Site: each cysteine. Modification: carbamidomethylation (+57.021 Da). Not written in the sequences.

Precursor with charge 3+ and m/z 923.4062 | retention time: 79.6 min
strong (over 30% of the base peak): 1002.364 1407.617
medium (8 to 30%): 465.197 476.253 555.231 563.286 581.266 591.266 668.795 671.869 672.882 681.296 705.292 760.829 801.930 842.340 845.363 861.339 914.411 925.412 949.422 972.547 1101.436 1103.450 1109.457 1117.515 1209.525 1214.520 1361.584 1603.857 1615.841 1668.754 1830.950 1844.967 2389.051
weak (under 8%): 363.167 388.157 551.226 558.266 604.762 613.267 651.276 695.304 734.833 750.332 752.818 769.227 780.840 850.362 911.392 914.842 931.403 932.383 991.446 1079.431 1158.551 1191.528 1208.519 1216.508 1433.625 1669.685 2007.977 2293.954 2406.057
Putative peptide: AQYISDGDVCVQAFLVCCTEM[Oxidation]ASK
Estimated probability: 99%
Runners-up: none close
Chemical formula: C115H182N30O41S4 | Precursor error: +0.2 ppm | Explained intensity: 51% | Observed mass: 2767.197 Da
Fragment ions:
  1002.364 y8+
  1407.617 b13+
  842.340 y7+
  1214.520 y10+
  681.296 y11++
  949.422 b9+
  1101.436 y9+
  1361.584 y11+
  563.286 b5+
  1103.450 y19++
  476.253 b4+
  581.266 y5+
  1109.457 b10+
  2389.051 y21-NH3+
  850.362 b8+
  780.840 y13++
  2406.057 y21+
  551.226 y9++
  363.167 b3+
  931.403 b9-H2O+
  1208.519 b11+
  932.383 b9-NH3+

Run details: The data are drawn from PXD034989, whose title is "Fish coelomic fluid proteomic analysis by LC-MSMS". The enzyme used for digestion was trypsin. Instrument | timsTOF Pro.